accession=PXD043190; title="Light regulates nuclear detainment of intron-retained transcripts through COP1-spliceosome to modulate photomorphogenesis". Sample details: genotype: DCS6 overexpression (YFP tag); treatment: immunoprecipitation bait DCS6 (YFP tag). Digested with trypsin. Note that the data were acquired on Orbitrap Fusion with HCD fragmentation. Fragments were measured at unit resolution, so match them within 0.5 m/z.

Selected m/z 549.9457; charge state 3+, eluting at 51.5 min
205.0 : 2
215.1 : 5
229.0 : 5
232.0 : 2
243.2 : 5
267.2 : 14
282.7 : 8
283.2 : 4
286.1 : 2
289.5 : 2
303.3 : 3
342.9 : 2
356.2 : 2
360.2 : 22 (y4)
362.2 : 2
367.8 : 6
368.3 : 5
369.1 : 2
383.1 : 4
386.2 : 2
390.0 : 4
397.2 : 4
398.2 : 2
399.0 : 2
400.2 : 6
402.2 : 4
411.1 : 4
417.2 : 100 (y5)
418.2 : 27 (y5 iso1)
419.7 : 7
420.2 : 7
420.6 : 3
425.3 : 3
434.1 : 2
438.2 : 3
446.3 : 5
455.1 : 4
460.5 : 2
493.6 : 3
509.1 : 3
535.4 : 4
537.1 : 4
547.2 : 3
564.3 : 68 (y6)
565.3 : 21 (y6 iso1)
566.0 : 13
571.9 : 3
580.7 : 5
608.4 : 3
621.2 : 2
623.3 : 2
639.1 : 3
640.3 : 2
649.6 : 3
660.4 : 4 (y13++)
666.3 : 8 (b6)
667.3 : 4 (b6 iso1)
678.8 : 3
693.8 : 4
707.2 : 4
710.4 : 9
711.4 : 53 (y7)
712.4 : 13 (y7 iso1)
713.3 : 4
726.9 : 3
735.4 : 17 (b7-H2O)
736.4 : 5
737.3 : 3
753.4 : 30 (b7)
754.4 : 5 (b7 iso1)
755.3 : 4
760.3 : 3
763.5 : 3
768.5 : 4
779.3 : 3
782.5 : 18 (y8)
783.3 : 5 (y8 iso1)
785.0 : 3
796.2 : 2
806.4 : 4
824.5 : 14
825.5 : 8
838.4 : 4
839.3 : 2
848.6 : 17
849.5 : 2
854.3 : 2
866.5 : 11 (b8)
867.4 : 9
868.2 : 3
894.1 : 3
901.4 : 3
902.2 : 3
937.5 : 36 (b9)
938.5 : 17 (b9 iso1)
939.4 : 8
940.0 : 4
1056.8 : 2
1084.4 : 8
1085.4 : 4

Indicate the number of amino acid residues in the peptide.
The peptide is 16 residues long.

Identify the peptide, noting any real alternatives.
LNTHAESIAFFGGGAR, probability 99%

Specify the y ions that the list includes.
y4, y5, y6, y7, y8 and y13.